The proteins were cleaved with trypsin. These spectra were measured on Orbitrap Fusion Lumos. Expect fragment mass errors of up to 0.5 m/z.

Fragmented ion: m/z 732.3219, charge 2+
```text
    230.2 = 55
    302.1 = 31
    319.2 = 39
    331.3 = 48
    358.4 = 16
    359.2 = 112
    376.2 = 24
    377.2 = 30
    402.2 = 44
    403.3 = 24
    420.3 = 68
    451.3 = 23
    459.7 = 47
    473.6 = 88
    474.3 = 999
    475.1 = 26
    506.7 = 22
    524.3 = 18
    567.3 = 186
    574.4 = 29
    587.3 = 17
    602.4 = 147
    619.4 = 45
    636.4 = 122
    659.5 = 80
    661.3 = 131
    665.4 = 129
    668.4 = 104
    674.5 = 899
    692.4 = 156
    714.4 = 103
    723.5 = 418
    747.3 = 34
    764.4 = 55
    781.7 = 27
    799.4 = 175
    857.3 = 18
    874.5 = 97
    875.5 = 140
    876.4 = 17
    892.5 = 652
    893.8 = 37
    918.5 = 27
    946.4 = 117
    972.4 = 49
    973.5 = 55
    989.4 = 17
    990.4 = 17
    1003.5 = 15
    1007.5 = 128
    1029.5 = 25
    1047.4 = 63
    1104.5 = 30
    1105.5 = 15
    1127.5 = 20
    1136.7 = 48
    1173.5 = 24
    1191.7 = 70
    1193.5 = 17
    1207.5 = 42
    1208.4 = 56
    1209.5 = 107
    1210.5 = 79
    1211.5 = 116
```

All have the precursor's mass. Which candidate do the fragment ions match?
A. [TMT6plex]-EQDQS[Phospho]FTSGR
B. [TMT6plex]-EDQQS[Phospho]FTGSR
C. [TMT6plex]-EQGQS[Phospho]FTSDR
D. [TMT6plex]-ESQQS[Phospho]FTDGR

Option B.

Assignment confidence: 0.99
Ion assignments:
319.2: y3
331.3: a1
359.2: b1
402.2: y4-H2O
420.3: y4
474.3: b2
567.3: y5
574.4: a3
602.4: b3
636.4: y6-H3PO4
723.5: parent-H2O++
764.4: y7-H3PO4
799.4: b5-H3PO4
892.5: y8-H3PO4
946.4: b6-H3PO4
972.4: y8-H2O
973.5: y8-NH3
1007.5: y9-H3PO4
1047.4: b7-H3PO4
1104.5: b8-H3PO4
1127.5: b7-H2O
1191.7: b9-H3PO4